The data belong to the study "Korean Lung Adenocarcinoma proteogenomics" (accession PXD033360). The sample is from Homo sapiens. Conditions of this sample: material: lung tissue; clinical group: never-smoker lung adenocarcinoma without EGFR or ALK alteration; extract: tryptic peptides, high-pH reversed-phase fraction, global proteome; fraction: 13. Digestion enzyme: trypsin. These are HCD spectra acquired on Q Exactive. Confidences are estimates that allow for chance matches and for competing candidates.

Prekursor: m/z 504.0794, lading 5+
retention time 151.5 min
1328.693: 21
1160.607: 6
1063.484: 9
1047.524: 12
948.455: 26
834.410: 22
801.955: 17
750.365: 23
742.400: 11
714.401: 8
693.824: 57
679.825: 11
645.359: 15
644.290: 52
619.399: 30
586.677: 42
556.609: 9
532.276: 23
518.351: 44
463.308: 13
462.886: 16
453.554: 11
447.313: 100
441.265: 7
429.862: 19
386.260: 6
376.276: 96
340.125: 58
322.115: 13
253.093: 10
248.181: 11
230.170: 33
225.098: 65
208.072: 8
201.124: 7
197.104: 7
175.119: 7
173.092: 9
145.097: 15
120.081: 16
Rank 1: SHDPEEAIRHDVIVSIVTAAK(+229.16), 90%
Elemental formula: C107[13C]4H183N30[15N]O35
Theoretical neutral mass: 2515.3597 Da
Precursor error: +0.3 ppm
Matched intensity: 70%
Bonds covered: 9 of 20
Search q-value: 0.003
Protein: Sister chromatid cohesion protein PDS5 homolog B (PDS5B, Q9NTI5)
Organism: Homo sapiens
Measured neutral mass: 2515.361 Da
Residues whose order the peaks leave open: S1-H2, P4-D11, V14-V17
Labelled peaks: 447.313 -> y2, 376.276 -> y1, 225.098 -> b2, 340.125 -> b3, 693.824 -> b12^2+, 644.290 -> b11^2+, 518.351 -> y3, 230.170 -> cleaved tag, 619.399 -> y4, 750.365 -> b13^2+, 834.410 -> b15-18^2+, 429.862 -> b11^3+, 462.886 -> b12^3+, 145.097 -> int TA-28, 322.115 -> b3-18, 253.093 -> int HD, 173.092 -> int TA, 201.124 -> int SI, 197.104 -> a2